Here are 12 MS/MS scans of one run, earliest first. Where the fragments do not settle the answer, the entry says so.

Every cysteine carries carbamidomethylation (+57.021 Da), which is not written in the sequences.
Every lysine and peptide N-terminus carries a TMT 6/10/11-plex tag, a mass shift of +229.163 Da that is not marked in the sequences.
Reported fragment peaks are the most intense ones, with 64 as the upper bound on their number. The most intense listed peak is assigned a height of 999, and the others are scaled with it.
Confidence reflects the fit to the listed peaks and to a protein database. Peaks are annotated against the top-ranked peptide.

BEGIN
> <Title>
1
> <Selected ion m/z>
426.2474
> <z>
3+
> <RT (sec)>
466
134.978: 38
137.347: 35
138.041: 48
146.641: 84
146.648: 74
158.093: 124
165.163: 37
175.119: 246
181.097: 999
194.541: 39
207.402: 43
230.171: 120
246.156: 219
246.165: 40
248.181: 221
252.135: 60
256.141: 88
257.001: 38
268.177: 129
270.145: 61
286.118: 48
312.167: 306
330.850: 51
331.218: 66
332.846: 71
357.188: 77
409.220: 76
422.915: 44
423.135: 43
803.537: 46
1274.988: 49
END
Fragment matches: none
Plausible peptides: none found

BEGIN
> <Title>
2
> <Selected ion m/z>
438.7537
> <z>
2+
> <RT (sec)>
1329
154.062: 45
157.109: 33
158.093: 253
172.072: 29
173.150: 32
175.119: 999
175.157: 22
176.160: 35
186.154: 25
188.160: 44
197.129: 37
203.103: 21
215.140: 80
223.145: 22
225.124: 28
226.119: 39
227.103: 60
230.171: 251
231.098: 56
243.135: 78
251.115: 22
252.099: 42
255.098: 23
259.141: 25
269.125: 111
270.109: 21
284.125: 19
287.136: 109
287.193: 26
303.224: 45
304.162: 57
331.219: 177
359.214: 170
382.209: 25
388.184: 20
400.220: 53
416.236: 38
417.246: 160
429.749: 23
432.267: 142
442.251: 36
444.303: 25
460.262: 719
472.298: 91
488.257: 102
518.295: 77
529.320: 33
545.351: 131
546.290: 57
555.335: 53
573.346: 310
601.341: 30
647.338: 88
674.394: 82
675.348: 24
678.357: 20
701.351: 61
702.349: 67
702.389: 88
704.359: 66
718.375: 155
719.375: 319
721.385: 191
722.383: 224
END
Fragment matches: none
Plausible peptides: no confident match

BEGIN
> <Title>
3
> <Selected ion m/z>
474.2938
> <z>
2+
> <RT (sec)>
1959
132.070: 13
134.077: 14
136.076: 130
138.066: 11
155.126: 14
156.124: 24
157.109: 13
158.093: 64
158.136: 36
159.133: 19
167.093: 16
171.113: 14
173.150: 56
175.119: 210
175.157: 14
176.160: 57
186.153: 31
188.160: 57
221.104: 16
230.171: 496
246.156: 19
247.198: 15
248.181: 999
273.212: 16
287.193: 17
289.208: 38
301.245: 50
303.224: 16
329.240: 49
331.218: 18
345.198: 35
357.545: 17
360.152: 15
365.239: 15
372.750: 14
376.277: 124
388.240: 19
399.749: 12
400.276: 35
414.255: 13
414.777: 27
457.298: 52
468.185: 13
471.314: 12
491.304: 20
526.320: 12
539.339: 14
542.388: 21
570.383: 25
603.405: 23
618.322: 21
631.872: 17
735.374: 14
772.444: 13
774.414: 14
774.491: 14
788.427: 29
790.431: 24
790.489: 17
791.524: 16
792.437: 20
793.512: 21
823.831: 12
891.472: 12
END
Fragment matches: none
Plausible peptides: not identified

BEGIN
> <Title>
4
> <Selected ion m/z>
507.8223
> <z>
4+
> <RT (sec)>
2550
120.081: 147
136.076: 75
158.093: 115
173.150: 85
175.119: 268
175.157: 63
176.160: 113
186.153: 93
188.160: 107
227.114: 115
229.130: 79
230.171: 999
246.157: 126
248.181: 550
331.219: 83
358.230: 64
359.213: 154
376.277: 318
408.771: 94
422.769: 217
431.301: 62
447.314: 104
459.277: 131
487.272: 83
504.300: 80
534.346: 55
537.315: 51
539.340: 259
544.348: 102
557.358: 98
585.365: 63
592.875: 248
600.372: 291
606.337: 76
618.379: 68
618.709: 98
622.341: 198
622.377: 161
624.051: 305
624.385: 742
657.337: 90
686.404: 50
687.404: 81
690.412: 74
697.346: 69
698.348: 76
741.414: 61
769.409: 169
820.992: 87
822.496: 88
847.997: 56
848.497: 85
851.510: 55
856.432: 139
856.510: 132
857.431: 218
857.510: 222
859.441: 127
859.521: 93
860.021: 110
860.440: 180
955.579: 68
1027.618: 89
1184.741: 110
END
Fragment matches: none
Plausible peptides: no peptide assigned

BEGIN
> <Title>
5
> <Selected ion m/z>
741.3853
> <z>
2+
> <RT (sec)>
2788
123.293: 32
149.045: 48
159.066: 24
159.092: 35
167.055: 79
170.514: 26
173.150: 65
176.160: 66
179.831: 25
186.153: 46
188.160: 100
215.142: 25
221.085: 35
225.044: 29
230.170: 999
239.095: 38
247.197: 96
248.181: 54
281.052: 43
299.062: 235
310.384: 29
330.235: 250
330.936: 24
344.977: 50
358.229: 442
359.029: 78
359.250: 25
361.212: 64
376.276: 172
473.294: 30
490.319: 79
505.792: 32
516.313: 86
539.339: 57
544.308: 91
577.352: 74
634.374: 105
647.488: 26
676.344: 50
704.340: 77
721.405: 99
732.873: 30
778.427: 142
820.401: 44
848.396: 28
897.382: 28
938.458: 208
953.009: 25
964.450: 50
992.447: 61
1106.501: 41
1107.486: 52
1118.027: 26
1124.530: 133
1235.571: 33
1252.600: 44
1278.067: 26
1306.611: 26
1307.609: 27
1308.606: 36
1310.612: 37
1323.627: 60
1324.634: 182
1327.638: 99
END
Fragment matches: none
Plausible peptides: no peptide assigned

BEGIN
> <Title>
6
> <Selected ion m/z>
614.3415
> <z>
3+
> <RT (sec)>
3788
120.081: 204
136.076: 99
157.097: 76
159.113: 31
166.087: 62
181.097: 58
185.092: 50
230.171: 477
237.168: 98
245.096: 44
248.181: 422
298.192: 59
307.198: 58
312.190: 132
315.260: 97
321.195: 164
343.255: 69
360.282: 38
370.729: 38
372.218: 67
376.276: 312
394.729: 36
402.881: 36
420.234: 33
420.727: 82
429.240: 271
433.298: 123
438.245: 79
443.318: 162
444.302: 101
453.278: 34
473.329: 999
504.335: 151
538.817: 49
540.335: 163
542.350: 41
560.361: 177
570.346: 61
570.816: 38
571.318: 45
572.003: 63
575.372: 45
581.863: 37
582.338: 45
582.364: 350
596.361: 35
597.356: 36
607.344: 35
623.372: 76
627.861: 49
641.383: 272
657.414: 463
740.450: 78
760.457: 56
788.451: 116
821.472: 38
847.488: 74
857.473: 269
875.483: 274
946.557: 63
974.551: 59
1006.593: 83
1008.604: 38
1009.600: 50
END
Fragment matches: none
Plausible peptides: no reliable match

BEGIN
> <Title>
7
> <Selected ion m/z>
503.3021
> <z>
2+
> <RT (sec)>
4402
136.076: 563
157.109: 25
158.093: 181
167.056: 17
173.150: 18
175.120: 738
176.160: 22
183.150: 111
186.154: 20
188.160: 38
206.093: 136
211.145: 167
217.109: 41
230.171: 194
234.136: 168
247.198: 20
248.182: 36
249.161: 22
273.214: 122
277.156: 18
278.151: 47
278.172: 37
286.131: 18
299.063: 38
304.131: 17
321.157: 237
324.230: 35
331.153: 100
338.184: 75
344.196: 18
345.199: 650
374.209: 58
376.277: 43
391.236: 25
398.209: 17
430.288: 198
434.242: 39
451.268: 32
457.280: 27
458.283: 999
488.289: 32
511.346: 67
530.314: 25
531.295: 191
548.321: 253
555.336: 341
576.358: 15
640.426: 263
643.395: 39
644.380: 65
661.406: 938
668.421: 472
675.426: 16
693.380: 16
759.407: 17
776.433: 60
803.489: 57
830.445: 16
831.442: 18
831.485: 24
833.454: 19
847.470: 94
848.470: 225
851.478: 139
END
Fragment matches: none
Plausible peptides: no confident match

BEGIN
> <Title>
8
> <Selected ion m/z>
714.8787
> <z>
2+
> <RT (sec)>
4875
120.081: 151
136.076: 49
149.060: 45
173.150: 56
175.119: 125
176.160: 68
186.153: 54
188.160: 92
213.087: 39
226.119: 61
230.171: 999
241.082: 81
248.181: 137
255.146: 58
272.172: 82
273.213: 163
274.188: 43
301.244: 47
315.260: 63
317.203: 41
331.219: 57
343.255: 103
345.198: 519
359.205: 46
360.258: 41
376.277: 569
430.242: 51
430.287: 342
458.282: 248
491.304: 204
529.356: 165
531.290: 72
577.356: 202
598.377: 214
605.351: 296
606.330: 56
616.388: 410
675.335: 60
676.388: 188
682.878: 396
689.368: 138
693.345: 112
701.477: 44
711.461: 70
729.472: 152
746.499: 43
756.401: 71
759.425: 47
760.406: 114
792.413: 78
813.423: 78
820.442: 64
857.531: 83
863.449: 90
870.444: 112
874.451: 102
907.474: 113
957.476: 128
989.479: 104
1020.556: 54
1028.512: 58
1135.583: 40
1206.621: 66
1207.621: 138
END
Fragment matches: y(1) +K = 376.28, y(2) +D = 491.30, y(3) +D = 606.33, b(1) +D = 345.20, b(2) +I = 458.28, b(3) +F = 605.35, b(4) +A = 676.39, y(4)-CH4SO = 689.37, y(5)-CH4SO = 760.41, y(6)-CH4SO = 907.47, y(7)-CH4SO = 1020.56, b(5)-CH4SO = 759.43, b(6)-CH4SO = 874.45, b(7)-CH4SO = 989.48, a(1) = 317.20, a(2) = 430.29, a(3) = 577.36, p-CH4SO^2 = 682.88, Imm-F = 120.08, intact tag = 230.17
Plausible peptides:
  DIFAM(+15.99)DDK, probability 90%

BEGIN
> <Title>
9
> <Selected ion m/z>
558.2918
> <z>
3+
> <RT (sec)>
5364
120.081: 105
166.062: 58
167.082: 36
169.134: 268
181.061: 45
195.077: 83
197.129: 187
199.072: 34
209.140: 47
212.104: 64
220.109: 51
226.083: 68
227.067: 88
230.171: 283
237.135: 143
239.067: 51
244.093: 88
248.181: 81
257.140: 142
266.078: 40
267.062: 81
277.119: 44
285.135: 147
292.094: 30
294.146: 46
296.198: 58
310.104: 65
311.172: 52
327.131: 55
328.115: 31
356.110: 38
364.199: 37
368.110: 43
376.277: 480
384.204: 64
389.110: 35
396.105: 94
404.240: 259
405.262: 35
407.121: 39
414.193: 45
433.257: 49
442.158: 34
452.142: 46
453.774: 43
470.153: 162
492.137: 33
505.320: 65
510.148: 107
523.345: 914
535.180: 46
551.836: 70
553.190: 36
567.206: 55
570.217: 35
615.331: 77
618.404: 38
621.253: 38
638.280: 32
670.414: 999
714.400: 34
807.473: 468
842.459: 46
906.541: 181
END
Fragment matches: none
Plausible peptides: none found

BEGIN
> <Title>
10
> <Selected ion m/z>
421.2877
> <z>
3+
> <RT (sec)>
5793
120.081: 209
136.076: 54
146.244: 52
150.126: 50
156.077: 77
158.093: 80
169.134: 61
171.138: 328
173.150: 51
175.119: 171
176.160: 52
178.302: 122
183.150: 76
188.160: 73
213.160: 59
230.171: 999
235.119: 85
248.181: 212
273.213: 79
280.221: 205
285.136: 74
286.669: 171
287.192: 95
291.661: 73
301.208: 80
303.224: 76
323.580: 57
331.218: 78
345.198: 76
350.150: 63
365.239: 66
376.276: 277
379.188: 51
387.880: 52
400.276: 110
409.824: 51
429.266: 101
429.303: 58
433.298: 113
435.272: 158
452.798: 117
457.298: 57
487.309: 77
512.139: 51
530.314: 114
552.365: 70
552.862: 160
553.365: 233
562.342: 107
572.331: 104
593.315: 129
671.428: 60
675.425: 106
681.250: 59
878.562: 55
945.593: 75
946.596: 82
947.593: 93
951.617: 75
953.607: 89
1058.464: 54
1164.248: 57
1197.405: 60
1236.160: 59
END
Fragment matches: none
Plausible peptides: no reliable match

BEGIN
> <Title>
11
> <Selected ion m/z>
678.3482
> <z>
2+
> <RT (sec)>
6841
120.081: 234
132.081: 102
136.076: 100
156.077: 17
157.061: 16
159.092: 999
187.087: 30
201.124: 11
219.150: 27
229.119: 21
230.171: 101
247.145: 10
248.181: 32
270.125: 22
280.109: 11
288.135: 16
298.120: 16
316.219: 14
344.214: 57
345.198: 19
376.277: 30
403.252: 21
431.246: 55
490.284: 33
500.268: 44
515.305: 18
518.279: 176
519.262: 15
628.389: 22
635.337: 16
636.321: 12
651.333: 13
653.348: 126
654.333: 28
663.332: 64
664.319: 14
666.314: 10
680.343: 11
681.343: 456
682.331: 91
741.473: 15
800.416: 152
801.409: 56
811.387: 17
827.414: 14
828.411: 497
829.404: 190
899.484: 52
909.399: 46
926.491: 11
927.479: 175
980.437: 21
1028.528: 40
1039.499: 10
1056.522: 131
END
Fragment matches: none
Plausible peptides: no reliable match

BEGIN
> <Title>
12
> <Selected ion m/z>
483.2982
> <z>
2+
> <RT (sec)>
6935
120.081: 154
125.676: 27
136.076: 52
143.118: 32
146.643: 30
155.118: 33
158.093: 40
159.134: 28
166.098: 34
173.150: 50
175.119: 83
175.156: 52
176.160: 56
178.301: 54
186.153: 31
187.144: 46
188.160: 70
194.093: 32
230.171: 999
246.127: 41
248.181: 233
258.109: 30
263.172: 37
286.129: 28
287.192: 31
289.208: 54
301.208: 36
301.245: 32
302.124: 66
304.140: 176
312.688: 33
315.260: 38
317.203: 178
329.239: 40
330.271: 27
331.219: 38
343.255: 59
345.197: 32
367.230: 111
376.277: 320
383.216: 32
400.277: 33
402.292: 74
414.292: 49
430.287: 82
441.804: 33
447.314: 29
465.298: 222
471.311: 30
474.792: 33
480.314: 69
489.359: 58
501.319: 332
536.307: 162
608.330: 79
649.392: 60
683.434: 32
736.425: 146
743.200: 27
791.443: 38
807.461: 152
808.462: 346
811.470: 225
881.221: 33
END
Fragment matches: none
Plausible peptides: no reliable match

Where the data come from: This sample is of Mus musculus origin. Sample conditions: material: spinal cord, Triton X-100 insoluble fraction; extract: 0.5% Triton X-100 insoluble fraction. Peptides were produced with trypsin as the protease. Instrument | Orbitrap Fusion Lumos.